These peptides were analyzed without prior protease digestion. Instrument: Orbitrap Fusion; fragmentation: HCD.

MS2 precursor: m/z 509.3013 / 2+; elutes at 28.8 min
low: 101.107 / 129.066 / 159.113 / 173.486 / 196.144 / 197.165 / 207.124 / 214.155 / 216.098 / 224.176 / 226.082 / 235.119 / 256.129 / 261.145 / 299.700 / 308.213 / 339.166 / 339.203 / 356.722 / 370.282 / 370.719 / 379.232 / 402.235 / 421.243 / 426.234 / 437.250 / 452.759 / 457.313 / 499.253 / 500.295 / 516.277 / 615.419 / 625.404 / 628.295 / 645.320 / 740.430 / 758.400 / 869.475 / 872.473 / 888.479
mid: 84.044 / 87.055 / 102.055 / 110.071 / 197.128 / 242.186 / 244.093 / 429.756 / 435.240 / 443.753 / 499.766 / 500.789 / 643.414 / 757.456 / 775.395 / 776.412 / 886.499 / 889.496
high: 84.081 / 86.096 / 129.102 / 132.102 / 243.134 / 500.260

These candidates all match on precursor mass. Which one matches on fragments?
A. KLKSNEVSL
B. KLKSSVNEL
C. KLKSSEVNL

Best fit: B

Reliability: confident
Interpreted peaks: y1 (132.102), y2 (261.145), y7 (776.412), y8 (889.496), b2 (242.186), b3 (370.282), b4 (457.313), b6 (643.414), b7 (757.456), b7++ (379.232), b8 (886.499), b8++ (443.753), y2-H2O (243.134), y7-H2O (758.400), y8-NH3 (872.473), b2-H2O (224.176), b6-H2O (625.404), b7-NH3 (740.430), b7-NH3++ (370.719), b8-NH3 (869.475), b8-NH3++ (435.240), a1 (101.107), a6 (615.419), precursor-H2O++ (500.295), precursor-NH3++ (500.789), int(NE-CO) (216.098), int(NE-H2O) (226.082), int(NE) (244.093), int(KSSV) (402.235), imm. E-H2O (84.044), imm. K-NH3 (84.081), imm. L/I (86.096), imm. N (87.055), imm. E (102.055)